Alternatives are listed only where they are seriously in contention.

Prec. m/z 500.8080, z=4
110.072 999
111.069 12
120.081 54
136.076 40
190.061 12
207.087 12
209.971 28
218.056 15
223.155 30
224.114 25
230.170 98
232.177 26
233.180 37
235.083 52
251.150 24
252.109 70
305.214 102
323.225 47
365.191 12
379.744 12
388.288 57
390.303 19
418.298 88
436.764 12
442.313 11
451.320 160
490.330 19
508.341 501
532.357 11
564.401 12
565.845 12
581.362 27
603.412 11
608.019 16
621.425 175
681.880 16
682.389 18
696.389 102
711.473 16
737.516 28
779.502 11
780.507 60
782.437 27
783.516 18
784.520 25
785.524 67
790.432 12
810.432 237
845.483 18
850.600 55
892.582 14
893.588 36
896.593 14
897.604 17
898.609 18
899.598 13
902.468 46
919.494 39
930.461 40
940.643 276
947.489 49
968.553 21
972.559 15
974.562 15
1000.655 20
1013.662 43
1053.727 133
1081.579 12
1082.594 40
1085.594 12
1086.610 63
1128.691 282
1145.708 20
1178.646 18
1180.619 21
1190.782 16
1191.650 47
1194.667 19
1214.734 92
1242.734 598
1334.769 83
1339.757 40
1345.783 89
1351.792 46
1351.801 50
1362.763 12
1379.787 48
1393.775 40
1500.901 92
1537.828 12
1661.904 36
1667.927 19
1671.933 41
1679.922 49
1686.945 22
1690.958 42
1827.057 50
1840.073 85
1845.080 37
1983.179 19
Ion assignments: 451.320 (y1 +K(+304.21)); 508.341 (y2 +G); 621.425 (y3 +L); 379.744 (y4^2 +H); 436.764 (y5^2 +N); 737.516 (b1 +(+304.21)-K(+304.21)); 850.600 (b2 +L); 1013.662 (b3 +Y); 1128.691 (b4 +D); 1242.734 (b5 +N); 1379.787 (b6 +H); 490.330 (y2-H2O); 603.412 (y3-H2O); 1362.763 (b6-NH3); 681.880 (b6-NH3^2); 1214.734 (a5); 1351.801 (a6); 223.155 (internal-HL-CO); 224.114 (internal-NH-CO); 251.150 (internal-HL); 252.109 (internal-NH); 365.191 (internal-NHL); 110.072 (immonium H); 136.076 (immonium Y); 305.214 (tag ion)
Ranked matches: {"(+304.21)-K(+304.21)LYDNHLGK(+304.21)": 0.50, "(+304.21)-K(+304.21)LYDNHIGK(+304.21)": 0.50}
I/L variants: identical fragment masses.
Measured neutral mass: 1999.203 Da

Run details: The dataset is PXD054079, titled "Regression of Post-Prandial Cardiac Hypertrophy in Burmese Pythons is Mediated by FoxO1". Sample source (organism): Python bivittatus. Experimental condition: material: heart ventricle tissue; mixed: pooled feeding timepoints (TMT multiplex). The sample was digested using trypsin. Mass spectrometer used: Q Exactive HF-X. Fragment peaks have been charge-reduced to 1+ wherever their charge could be determined.